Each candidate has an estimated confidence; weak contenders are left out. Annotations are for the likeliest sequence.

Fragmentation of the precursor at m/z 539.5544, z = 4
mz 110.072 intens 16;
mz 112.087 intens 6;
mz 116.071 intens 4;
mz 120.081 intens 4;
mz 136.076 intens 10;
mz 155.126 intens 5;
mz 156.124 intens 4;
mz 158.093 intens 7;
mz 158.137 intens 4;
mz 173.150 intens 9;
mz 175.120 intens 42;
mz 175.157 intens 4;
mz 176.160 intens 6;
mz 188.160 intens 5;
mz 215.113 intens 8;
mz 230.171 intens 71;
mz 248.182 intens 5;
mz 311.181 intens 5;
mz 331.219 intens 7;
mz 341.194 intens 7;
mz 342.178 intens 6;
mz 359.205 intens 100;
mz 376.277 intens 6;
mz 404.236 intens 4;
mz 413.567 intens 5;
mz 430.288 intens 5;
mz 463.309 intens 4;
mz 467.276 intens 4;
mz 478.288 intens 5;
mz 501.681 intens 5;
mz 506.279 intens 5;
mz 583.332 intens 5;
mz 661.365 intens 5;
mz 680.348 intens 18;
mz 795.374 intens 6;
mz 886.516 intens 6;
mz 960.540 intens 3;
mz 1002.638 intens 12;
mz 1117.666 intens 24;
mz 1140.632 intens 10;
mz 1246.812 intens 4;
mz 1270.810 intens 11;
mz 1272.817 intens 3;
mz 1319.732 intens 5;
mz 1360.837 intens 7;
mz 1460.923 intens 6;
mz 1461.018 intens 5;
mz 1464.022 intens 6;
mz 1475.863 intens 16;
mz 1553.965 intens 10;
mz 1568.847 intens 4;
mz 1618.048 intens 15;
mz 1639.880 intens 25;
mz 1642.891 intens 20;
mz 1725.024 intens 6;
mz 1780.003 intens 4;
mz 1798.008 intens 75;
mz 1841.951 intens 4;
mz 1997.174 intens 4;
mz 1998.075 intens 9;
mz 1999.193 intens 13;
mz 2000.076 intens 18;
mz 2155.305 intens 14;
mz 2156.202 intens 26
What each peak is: imm R-NH3 = 112.087 | imm F = 120.081 | y1-NH3 = 158.093 | y1 = 175.120 | intact tag = 230.171 | b1 = 331.219 | y3-H2O = 341.194 | y3-NH3 = 342.178 | y3 = 359.205 | b2 = 478.288 | b4 = 680.348 | b5 = 795.374 | y8 = 1360.837 | y9 = 1475.863
Leading candidate: [TMT6plex]-TFSN[Deamidated]DK[TMT6plex]ATK[TMT6plex]DPSR
Confidence: near certain
Calculated mass: 2154.1889 Da; Precursor error: -0.2 ppm; Explained intensity: 39%; Bonds covered: 6 of 12; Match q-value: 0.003; Source protein: Transcription initiation factor IIB (GTF2B, Q00403); Location: 54-66

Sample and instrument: Sample: Homo sapiens. Sample conditions: strain: iPSC line with NKX2-1 GFP and SFTPC tdTomato reporters; material: iPSC-derived alveolar epithelial type 2 cells; genotype: doxycycline-inducible KRAS G12D in AAVS1; extract: whole proteome; tmt mix: doxycycline vs vehicle. The protein sample was treated with trypsin for digestion. Source instrument: Q Exactive HF-X. The peak lists were processed by MaxQuant, which moves fragments of known charge to their 1+ m/z.